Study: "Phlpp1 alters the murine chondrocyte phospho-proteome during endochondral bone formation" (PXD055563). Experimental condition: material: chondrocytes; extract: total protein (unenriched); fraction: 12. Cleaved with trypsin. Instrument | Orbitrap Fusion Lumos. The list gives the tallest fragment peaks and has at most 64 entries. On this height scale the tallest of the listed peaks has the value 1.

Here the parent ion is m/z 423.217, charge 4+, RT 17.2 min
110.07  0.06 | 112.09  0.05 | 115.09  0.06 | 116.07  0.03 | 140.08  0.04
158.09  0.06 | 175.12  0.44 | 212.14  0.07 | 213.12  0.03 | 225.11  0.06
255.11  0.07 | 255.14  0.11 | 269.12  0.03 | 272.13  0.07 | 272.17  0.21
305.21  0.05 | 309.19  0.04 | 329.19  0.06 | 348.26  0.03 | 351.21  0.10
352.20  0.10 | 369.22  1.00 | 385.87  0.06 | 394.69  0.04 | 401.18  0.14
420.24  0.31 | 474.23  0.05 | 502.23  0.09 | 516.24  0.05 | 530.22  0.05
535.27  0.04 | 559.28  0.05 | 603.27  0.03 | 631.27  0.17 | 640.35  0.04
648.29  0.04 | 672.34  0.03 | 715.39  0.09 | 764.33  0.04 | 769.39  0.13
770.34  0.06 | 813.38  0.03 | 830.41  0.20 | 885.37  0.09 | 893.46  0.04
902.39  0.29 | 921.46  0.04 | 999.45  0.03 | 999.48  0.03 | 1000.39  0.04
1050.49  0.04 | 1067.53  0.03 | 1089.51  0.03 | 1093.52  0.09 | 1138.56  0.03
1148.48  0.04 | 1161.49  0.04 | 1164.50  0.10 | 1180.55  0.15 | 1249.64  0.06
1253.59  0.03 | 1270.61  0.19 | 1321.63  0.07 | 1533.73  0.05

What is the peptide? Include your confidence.
[+304.2071]-DDRTEERDPPR - 99%

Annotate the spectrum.
369.22: y(3)
175.12: y(1)
420.24: b(1)
272.17: y(2)
1270.61: y(10)
401.18: internal-ERD
769.39: y(6)
255.14: y(2)-NH3
352.20: y(3)-NH3
351.21: y(3)-H2O
502.23: internal-DRTE
1321.63: b(8)
272.13: internal-DR
385.87: y(9)^3
158.09: y(1)-NH3
112.09: Imm-R-NH3
530.22: internal-EERD
305.21: tag ion
516.24: internal-RTEE
640.35: y(5)
921.46: b(5)
535.27: b(2)
893.46: a(5)
999.48: y(8)
1138.56: y(9)-NH3
1253.59: y(10)-NH3

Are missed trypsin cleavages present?
The count is 2, after R3 and R7.

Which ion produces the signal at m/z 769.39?
mz=769.39; ion=y(6); description=the last 6 residues (ERDPPR), charge 1+